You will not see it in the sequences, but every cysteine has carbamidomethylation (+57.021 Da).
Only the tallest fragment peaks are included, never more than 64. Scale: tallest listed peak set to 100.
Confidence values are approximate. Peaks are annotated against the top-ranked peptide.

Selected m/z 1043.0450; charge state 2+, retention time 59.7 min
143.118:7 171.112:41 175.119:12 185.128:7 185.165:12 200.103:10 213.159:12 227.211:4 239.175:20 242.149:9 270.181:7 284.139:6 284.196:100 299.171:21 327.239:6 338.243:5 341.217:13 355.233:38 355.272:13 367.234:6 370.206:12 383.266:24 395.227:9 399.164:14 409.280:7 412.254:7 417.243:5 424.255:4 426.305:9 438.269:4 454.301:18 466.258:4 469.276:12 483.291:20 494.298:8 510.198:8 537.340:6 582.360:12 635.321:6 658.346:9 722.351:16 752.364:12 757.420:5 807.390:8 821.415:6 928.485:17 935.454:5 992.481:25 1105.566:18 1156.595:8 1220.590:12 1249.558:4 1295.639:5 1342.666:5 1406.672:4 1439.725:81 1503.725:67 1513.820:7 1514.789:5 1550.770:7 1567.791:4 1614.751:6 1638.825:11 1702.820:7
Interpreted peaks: y1 +R (175.119); y3 +LE (417.243); y5 +AM[Oxidation] (635.321); y6 +S (722.351); y7 +V (821.415); y8 +N (935.454); y9 +G (992.481); y10 +L (1105.566); y11 +D (1220.590); y12 +W (1406.672); y13 +P (1503.725); y13 2+ (752.364); y15 +AQ (1702.820); b2 +VA (171.112); b3 +L (284.196); b4 +V (383.266); b5 +A (454.301); b6 +Q (582.360); y6-CH4SO (658.346); y7-CH4SO (757.420); y9-CH4SO (928.485); y11-CH4SO (1156.595); y12-CH4SO (1342.666); y13-CH4SO (1439.725); y14-CH4SO (1567.791); y14-NH3 (1614.751); y14-H2O 2+ (807.390); y15-CH4SO (1638.825); a2 (143.118); a4 (355.272); a5 (426.305); internal AL (185.128); internal LV-CO (185.165); internal AQ (200.103); internal LV (213.159); internal PW (284.139); internal VAQ (299.171); internal ALVA (355.233); internal PWD (399.164); internal LVAQ (412.254)
Ranked matches: {"VALVAQPWDLGNVSAM[Oxidation]LER": "very high"}
Modified residues: oxidation on M16; Molecular formula: C92H149N25O28S; Monoisotopic mass: 2084.0725 Da; Explained intensity: 79%; Bond coverage: 15 of 18; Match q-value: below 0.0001; Observed mass: 2084.075 Da

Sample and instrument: Protease for the digest: trypsin. The spectra come from Q Exactive, and fragmentation was by HCD.